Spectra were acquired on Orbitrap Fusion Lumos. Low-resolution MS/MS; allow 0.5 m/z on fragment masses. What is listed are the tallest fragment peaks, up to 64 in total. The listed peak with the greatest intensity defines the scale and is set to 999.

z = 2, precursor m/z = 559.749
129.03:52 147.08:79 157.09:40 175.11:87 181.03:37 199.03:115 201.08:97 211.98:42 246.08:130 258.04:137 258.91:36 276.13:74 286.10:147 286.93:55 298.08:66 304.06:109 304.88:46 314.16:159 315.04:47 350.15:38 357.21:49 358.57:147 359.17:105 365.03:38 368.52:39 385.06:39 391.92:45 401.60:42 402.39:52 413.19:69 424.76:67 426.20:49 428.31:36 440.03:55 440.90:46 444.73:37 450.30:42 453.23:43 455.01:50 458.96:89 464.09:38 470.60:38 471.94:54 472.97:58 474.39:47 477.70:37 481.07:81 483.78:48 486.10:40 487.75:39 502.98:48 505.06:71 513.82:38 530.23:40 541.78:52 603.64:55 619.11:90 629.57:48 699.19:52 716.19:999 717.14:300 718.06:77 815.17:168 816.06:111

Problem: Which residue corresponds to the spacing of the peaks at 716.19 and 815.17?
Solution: The two peaks differ by 98.98; this matches valine (V), residue mass 99.07.

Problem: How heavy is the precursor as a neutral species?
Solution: Neutral mass: 1117.483 Da; formula: (m/z − 1.00728) × 2.

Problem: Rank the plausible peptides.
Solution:
- LCSVSSEVS(+79.97)K (0.95)

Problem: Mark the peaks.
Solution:
129.03 y1-H2O
147.08 y1
199.03 b2-H2O
276.13 a3
286.10 b3-H2O
304.06 b3
314.16 y2
358.57 y6++
385.06 b4-H2O
413.19 y3
699.19 y6-NH3
716.19 y6
717.14 y6 iso1
815.17 y7
816.06 y7 iso1

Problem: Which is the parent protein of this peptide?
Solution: Adhesion G protein-coupled receptor E1 (Adgre1, Q61549), residues 825 to 834.

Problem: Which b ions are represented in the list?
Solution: b3.

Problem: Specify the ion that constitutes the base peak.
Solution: The signal at m/z 716.19 corresponds to y6, namely the last 6 residues (SSEVSK), charge 1+.